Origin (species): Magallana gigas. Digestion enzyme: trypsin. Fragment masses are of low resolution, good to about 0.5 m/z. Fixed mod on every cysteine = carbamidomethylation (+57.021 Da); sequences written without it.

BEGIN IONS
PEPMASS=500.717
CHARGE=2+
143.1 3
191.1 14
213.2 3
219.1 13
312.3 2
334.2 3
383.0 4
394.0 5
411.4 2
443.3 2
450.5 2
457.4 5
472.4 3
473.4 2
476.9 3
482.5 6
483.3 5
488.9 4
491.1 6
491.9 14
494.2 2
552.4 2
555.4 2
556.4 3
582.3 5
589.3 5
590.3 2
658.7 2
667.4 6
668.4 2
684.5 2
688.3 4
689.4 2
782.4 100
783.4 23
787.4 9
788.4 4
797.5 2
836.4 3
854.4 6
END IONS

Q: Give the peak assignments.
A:
667.4 → y5+
782.4 → y6+
457.4 → y7++
219.1 → b2+
854.4 → b7+
836.4 → b7-H2O+
191.1 → a2+
491.9 → prec-H2O++
668.4 → y5+ isotope
783.4 → y6+ isotope

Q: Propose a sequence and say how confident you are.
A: SMDDEYIK
Match confidence: secure, 99%

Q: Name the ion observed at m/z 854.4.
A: mz=854.4; ion=b7+; description=the first 7 residues (SMDDEYI), charge 1+

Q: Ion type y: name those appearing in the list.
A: y5, y6 and y7.

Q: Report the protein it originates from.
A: NADH dehydrogenase [ubiquinone] 1 alpha subcomplex subunit 9, mitochondrial (A0A8W8N6W0), residues 374 to 381; the same sequence is also encoded elsewhere (other genes: 5).

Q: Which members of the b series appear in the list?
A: b2 and b7.